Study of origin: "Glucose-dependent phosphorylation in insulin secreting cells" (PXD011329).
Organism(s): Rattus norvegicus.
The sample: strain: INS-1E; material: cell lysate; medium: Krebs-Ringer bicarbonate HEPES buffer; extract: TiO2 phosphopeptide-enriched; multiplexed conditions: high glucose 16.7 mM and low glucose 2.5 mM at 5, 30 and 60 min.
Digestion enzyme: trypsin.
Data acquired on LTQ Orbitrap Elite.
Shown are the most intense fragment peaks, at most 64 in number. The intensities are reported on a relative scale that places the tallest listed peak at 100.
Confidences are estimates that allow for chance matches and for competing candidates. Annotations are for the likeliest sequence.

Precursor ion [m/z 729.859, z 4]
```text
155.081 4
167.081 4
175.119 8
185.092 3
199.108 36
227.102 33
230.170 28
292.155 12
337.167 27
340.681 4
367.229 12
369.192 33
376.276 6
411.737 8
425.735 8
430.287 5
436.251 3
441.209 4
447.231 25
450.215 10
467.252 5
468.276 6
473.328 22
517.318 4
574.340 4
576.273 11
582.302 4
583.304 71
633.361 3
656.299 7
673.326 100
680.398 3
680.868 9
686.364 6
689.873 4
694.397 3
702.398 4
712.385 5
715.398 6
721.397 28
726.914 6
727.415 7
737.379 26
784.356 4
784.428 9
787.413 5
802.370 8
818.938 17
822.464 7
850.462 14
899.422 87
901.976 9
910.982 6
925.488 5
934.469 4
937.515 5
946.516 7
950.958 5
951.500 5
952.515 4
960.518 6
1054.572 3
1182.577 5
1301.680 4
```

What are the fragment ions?
y1 +R = 175.119; y4 +GSQ = 447.231; y5 +E = 576.273; y6 +P = 673.326; y6^2 = 337.167; y7 +E = 802.370; y8 +P = 899.422; y8^2 = 450.215; y11 +PSV = 1182.577; b1 +[+229.1629]-H = 367.229; b2 +T = 468.276; b3 +D = 583.304; b3^2 = 292.155; b4^2 +P = 340.681; b5 +G = 737.379; b5^2 = 369.192; b6 +L = 850.462; b6^2 = 425.735; b10^2 = 726.914; b11^2 +D = 784.428; y6-NH3 = 656.299; y7-H2O = 784.356; y8-H2O^2 = 441.209; y16-H3PO4^2 = 934.469; b7-H2O^2 = 467.252; b12-H3PO4^2 = 818.938; b14-H3PO4^2 = 910.982; b14-H2O^2 = 950.958; b15-H3PO4^2 = 960.518; a6 = 822.464; PG internal = 155.081; PS-H2O internal = 167.081; PS internal = 185.092; PE-CO internal = 199.108; PE internal = 227.102; intact tag = 230.170; b10^2 M+1 = 727.415

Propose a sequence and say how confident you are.
[+229.1629]-HTDPGLTGSK[+229.1629]DS[+79.9663]PSVPEPEGSQR (confidence 99%)

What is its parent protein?
Condensin complex subunit 1 (Ncapd2, A6ILS7), residues 578 to 600.